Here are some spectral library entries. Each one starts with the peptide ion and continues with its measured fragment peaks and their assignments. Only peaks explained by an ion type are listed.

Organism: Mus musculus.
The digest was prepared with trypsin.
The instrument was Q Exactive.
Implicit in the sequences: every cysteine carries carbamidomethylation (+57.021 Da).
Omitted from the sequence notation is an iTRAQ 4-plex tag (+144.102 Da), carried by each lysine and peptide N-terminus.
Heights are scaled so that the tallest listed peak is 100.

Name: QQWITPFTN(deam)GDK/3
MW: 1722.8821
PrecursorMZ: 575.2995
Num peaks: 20
120.081 33 imm F
145.108 43 whole tag
159.092 15 imm W
217.134 26 int(PF-CO)
245.128 13 int(PF)
273.168 13 b1
291.215 100 y1
346.177 7 int(TPF)
401.225 41 b2
406.242 8 y2
463.264 57 y3
559.312 18 a3
578.291 34 y4
587.306 48 b3
679.339 31 y5
700.391 22 b4
783.428 20 b5-H2O
801.438 10 b5
826.408 10 y6
923.459 8 y7
Posterior probability: 99%

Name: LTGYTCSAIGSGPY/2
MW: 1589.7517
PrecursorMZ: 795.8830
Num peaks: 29
127.087 21 int(GP-CO)
133.043 4 imm C(cam)
136.076 8 imm Y
145.108 12 whole tag
155.081 23 int(GP)
182.081 3 y1
230.199 4 a1
258.193 8 b1
279.134 100 y2
299.135 3 int(GSGP)
336.155 27 y3
359.241 4 b2
416.262 22 b3
423.188 3 y4
462.198 13 y5-H2O
551.331 27 a4
579.326 34 b4
662.364 13 b5-H2O
680.375 13 b5
812.412 4 a6
822.397 6 b6-H2O
840.405 12 b6
899.438 3 a7
909.425 18 b7-H2O
927.437 19 b7
970.483 5 a8
980.462 20 b8-H2O
998.472 16 b8
1111.555 5 b9
Posterior probability: 99%

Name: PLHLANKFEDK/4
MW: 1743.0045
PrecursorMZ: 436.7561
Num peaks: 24
102.055 6 imm E
110.071 89 imm H
120.081 19 imm F
145.108 32 whole tag
223.156 4 int(LH-CO)
242.162 17 b1
246.656 15 b3++
251.150 4 int(LH)
291.215 100 y1
327.251 23 a2
355.246 41 b2
387.247 6 int(NK)
406.241 16 y2
458.283 7 int(ANK)
464.310 41 a3
477.779 8 y5++
492.305 55 b3
517.274 6 y3-H2O
534.800 12 y6++
535.290 10 y3
570.319 21 y7++
626.861 7 y8++
664.341 4 y4-H2O
682.353 13 y4
Posterior probability: 99%